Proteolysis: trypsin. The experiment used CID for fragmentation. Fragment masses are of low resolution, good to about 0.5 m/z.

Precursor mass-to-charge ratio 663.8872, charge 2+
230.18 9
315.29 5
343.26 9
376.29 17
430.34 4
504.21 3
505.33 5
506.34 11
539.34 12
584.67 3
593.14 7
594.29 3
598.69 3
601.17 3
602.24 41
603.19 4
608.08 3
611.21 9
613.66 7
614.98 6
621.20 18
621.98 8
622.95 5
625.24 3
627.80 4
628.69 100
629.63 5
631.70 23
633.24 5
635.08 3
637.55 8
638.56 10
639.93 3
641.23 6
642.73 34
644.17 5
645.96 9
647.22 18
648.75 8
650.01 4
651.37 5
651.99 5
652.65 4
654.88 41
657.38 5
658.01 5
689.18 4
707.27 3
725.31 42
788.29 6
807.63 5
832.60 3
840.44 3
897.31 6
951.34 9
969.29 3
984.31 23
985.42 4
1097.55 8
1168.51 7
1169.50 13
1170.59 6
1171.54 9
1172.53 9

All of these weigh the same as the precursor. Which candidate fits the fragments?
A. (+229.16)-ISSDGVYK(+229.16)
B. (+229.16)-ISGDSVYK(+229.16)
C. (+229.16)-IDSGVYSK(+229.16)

(+229.16)-ISGDSVYK(+229.16), candidate B. Series b and y, matched ions: 10 for A, 13 for B and 6 for C.

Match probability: 99%
Matched peaks: y1+ = 376.29, y2+ = 539.34, y3+ = 638.56, y4+ = 725.31, y5+ = 840.44, y6+ = 897.31, y7+ = 984.31, b1+ = 343.26, b2+ = 430.34, b4+ = 602.24, b5+ = 689.18, b6+ = 788.29, b7+ = 951.34, y3-NH3+ = 621.20, a1+ = 315.29, parent-H2O++ = 654.88, b4+ M+1 = 603.19, y7+ M+1 = 985.42